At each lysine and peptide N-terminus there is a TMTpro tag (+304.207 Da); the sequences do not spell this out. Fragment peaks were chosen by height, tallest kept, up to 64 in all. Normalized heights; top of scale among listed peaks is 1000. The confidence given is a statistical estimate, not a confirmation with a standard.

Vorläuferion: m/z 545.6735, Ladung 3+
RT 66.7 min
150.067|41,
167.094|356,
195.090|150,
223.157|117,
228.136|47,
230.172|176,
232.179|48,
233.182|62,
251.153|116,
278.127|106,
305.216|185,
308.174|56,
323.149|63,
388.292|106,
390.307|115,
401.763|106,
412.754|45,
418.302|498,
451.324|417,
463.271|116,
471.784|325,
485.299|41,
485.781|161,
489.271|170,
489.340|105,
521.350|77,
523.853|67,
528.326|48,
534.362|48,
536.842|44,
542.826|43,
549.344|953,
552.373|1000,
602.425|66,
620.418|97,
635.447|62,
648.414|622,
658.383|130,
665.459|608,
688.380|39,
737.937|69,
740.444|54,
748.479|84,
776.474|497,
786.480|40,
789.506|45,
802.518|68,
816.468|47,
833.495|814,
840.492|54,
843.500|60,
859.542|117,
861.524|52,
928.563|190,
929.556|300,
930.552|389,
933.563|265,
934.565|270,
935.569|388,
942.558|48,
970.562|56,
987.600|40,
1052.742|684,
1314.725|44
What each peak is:
| m/z | ion |
|---|---|
| 451.32 | y1 +K |
| 552.37 | y2 +T |
| 665.46 | y3 +L |
| 802.52 | y4 +H |
| 401.76 | y4²⁺ |
| 859.54 | y5 +G |
| 987.60 | y6 +Q |
| 418.30 | b1 +L |
| 549.34 | b2 +M |
| 648.41 | b3 +V |
| 776.47 | b4 +Q |
| 833.50 | b5 +G |
| 970.56 | b6 +H |
| 485.78 | b6²⁺ |
| 534.36 | y2-H2O |
| 485.30 | y6-H2O²⁺ |
| 816.47 | b5-NH3 |
| 390.31 | a1 |
| 521.35 | a2 |
| 620.42 | a3 |
| 748.48 | a4 |
| 942.56 | a6 |
| 167.09 | internal GH-CO |
| 195.09 | internal GH |
| 223.16 | internal HL-CO |
| 228.14 | internal VQ |
| 251.15 | internal HL |
| 308.17 | internal GHL |
| 323.15 | internal QGH |
| 305.22 | intact tag |
Rank 1: LMVQGHLTK (prob. 0.99)
Formula: C61[13C]14H129N15[15N]4O18S; Calculated mass: 1633.9835 Da; Precursor error: +9.3 ppm; Bonds covered: 8 of 8; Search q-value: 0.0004; Protein: Sarcolemmal membrane-associated protein (Slmap, Q3URD3); Taxon: Mus musculus; Observed mass: 1633.999 Da; Order taken from the database: none

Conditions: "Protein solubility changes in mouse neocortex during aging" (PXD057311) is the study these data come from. Derived from Mus musculus. Conditions of this sample: run type: fraction series; material: neocortex; fraction: basic pH fraction 30. Cleaved with trypsin. Instrument: Orbitrap Exploris 480; fragmentation: HCD.